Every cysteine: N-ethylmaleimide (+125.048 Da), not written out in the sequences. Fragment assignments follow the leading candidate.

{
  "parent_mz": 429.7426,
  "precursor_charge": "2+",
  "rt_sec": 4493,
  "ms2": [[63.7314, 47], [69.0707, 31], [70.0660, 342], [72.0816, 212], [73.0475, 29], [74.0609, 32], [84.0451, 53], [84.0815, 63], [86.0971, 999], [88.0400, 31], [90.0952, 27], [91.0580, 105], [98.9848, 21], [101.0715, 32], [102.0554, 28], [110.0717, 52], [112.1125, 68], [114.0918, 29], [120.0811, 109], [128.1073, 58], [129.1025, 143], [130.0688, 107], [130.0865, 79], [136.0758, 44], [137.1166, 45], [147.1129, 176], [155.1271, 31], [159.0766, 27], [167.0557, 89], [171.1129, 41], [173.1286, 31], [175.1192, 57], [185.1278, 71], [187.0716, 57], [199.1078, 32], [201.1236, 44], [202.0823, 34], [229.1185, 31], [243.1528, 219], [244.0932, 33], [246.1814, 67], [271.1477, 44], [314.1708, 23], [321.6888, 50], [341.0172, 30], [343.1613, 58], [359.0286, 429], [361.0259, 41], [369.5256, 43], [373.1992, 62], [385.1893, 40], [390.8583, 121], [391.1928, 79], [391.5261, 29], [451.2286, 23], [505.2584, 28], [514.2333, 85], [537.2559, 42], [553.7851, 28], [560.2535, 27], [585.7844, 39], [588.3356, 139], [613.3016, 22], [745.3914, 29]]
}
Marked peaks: none made
Putative IDs: unassigned

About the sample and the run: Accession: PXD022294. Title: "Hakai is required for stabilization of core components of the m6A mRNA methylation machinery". This one is from Drosophila melanogaster. Conditions of this sample: strain: S2R+; material: cells; silac mix: Hakai knockdown (heavy) vs lacZ control knockdown (light), forward. Cleaved with trypsin. Instrument and fragmentation method: Q Exactive Plus, HCD.